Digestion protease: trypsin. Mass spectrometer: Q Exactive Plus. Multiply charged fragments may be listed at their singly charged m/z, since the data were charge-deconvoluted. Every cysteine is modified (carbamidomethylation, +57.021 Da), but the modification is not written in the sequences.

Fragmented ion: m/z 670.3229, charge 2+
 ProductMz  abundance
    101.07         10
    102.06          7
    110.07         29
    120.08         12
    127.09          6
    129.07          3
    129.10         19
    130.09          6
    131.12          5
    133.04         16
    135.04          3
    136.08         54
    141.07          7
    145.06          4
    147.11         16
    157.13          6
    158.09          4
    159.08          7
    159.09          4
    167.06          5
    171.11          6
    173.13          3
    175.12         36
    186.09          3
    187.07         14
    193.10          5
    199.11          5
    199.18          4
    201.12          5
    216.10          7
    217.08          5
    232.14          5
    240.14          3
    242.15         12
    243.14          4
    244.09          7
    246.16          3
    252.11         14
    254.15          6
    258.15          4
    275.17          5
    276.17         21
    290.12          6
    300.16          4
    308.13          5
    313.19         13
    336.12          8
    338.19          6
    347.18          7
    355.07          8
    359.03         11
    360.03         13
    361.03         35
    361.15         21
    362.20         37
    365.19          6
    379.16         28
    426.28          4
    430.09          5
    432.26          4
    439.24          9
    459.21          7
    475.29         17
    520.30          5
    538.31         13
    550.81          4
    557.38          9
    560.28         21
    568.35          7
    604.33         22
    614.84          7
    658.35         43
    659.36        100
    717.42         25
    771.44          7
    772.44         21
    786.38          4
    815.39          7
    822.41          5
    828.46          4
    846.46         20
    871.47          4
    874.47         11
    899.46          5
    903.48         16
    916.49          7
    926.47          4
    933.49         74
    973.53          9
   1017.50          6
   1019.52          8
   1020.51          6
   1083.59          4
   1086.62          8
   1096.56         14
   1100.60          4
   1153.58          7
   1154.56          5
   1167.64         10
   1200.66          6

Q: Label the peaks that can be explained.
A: 933.49 -> y8, 136.08 -> immonium Y, 362.20 -> y3, 717.42 -> y6, 604.33 -> y5, 846.46 -> y7, 129.10 -> y1-H2O, 475.29 -> y4, 147.11 -> y1, 1096.56 -> y9, 187.07 -> b2, 101.07 -> immonium Q, 336.12 -> internal N[+0.9840]GY, 244.09 -> b3, 1153.58 -> y10, 102.06 -> immonium E, 159.08 -> a2, 459.21 -> internal SELE, 216.10 -> a3, 290.12 -> internal GYS-H2O, 130.09 -> y1-NH3, 308.13 -> internal GYS, 275.17 -> y2, 258.15 -> y2-NH3

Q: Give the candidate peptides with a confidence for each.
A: AN[+0.9840]GYSELEISQK
Estimated probability: 0.98

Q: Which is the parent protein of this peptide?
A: Carboxy-S-adenosyl-L-methionine synthase (cmoA, A0A7H8UGT7), residues 187 to 198.

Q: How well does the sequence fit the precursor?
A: Theoretical m/z 670.3224; mass error +0.7 ppm.

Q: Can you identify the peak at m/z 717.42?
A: m/z 717.42 is y6: the last 6 residues (LEISQK), charge 1+.